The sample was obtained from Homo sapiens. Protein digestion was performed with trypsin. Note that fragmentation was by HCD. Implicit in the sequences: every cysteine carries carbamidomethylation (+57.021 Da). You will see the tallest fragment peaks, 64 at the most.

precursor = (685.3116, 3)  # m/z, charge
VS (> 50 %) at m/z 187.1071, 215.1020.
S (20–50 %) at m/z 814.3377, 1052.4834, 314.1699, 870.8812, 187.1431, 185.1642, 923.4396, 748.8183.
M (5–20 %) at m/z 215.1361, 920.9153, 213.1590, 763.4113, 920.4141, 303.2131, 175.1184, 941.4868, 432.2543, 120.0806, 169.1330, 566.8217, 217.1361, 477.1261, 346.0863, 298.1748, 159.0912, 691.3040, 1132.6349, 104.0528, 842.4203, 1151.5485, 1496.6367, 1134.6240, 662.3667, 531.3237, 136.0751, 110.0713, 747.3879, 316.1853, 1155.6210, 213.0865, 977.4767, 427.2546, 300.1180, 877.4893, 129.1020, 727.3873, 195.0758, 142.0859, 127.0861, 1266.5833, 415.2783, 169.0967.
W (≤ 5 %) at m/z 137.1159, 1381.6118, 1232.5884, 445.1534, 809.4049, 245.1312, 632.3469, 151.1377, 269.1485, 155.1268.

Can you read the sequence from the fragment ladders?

A precursor at m/z 685.3116 with charge 3+ means a neutral mass of 2052.913 Da.

y fragments, read from the C-terminus, starting with one water and one proton (19.018):
y1 175.1184: +156.1006 = R
y2 303.2131: +128.0947 = K
y3 432.2543: +129.0412 = E
y4 531.3237: +99.0694 = V
y5 662.3667: +131.0430 = M
y6 763.4113: +101.0446 = T
y7 923.4396: +160.0283 = C(+57.02)
y8 1052.4834: +129.0438 = E
y9 1151.5485: +99.0651 = V
y10 1266.5833: +115.0348 = D
y11 1381.6118: +115.0285 = D
y12 1496.6367: +115.0249 = D
The gap from the last y ion to the whole peptide (MH+) is 557.28, which corresponds to a gap of unknown composition

b-ion ladder, read starting at the N-terminus, from a single proton (1.007):
b2 215.1020: +214.0947 = a gap that could be D + V
b3 314.1699: +99.0679 = V
b4 427.2546: +113.0847 = L/I

Given the precursor mass, the b ion at 427.2546 and the y ion at 1496.6367 break bonds that are 131.04 apart: M

Together the steps give [214.0947]VLMDDDVECTMVEKR, with each open stretch written as its mass. Any L could be I.

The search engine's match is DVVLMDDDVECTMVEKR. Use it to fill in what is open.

The gap of 214.0947 is DV, calculated 214.095.
Peptide mass: 2052.917 Da (calculated).

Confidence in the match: 0.99
Assigned peaks: 175.1184: y1 +R, 303.2131: y2 +K, 432.2543: y3 +E, 531.3237: y4 +V, 662.3667: y5 +M, 763.4113: y6 +T, 923.4396: y7 +C, 1052.4834: y8 +E, 1151.5485: y9 +V, 1266.5833: y10 +D, 1381.6118: y11 +D, 691.3040: y11(2+), 1496.6367: y12 +D, 748.8183: y12(2+), 814.3377: y13(2+) +M, 870.8812: y14(2+) +L, 920.4141: y15(2+) +V, 215.1020: b2 +DV, 314.1699: b3 +V, 427.2546: b4 +L, 187.1071: a2, 185.1642: int(VL-CO), 213.1590: int(VL), 217.1361: int(LM-CO), 245.1312: int(LM), 346.0863: int(DDD), 445.1534: int(DDDV), 477.1261: int(MDDD), 104.0528: imm M, 920.9153: y15(2+)+i